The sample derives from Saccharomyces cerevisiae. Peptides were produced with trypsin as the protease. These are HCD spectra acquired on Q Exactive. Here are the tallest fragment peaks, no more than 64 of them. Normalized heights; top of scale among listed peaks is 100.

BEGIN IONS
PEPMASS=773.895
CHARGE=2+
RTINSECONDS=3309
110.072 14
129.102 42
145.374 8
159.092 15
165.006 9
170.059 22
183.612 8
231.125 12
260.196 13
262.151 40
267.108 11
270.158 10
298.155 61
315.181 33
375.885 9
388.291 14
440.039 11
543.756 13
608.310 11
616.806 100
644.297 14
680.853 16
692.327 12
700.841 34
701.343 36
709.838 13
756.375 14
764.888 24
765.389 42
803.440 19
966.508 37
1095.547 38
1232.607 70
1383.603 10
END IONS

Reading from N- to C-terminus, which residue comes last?
It is lysine (K).

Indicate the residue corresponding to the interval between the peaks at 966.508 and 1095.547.
Difference 129.039, in line with glutamate (E) (residue mass 129.043).

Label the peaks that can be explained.
* 260.196 = y2
* 388.291 = y3
* 803.440 = y6
* 966.508 = y7
* 1095.547 = y8
* 1232.607 = y9
* 616.806 = y9^2
* 680.853 = y10^2
* 315.181 = b2
* 644.297 = b9^2
* 700.841 = b10^2
* 129.102 = y1-H2O
* 298.155 = b2-NH3
* 692.327 = b10-NH3^2
* 764.888 = p-H2O^2
* 267.108 = int HE
* 110.072 = immonium H
* 159.092 = immonium W
* 701.343 = b10^2+i
* 765.389 = p-H2O^2+i

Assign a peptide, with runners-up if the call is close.
WKHEYYHDKLK - secure, 99%

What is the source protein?
5'-3' exoribonuclease 1 (XRN1, P22147), residues 511 to 521.

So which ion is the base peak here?
Assignment for m/z 616.806: y9^2, i.e. the last 9 residues (HEYYHDKLK), charge 2+.

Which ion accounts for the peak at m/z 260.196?
m/z 260.196 corresponds to y2, i.e. the last 2 residues (LK), charge 1+.

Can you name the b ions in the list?
b2, b9 and b10.